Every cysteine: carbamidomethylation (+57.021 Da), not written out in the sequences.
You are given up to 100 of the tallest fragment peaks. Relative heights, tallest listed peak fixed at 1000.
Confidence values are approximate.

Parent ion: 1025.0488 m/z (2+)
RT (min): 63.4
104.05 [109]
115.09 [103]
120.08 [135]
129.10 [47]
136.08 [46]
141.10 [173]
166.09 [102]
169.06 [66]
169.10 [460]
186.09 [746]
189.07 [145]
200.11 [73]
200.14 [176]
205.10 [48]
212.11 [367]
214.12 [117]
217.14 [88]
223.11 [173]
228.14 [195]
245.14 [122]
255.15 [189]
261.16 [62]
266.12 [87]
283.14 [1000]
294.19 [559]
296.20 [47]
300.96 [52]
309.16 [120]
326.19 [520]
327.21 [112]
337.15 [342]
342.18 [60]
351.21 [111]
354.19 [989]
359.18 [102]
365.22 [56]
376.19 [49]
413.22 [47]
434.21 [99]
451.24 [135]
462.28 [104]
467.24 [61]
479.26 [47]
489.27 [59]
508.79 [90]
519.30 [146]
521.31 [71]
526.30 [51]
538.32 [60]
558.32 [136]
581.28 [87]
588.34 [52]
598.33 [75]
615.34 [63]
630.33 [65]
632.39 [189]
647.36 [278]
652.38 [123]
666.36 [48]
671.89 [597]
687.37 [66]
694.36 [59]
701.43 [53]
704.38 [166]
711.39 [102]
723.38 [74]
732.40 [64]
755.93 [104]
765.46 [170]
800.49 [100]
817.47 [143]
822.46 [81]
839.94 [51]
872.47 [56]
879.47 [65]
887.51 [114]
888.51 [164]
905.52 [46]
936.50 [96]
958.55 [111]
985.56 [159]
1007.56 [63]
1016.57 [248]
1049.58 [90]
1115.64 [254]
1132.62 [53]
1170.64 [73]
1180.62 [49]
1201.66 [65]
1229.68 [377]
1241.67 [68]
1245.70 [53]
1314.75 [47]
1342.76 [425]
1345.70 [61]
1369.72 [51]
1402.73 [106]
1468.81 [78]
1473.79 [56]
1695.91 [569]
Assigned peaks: Imm-M (104.05), Imm-F (120.08), y1 (166.09), b2-NH3 (169.06), b2 (186.09), y2-H2O (205.10), y2 (223.11), a3 (255.15), b3-NH3 (266.12), b3 (283.14), internal PPV (294.19), a4 (326.19), internal VNI (327.21), b4-NH3 (337.15), internal QVN (342.18), internal PPVG (351.21), b4 (354.19), internal NIM (359.18), internal APPV (365.22), internal AQVN (413.22), b5-NH3 (434.21), b5 (451.24), internal PAPPV (462.28), y4 (467.24), internal PAPPVG (519.30), y5 (581.28), b7-NH3 (630.33), b7 (647.36), b8-NH3 (687.37), b8 (704.38), b10 (872.47), b11 (985.56), b13 (1170.64), b14 (1241.67), y13 (1345.70), y14 (1402.73), b16 (1468.81)
ID: ANPAPPVGPALGQAQVNIMGF
Confidence: 99%
Molecular formula: C92H145N25O26S; Precursor mass error: +15.5 ppm; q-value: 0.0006; Cleavage: one end was not made by the enzyme; Residues the ladder does not order: A1-N2, P6-V7, P9-A10, G12-Q13, Q15-V16, I18-M19

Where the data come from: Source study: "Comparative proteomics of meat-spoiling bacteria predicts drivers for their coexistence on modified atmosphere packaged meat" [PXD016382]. Sample conditions: material: bacterial cells; medium: meat simulation medium; time: exponential growth phase. Protease used: trypsin. Which instrument and fragmentation? Q Exactive HF-X and HCD.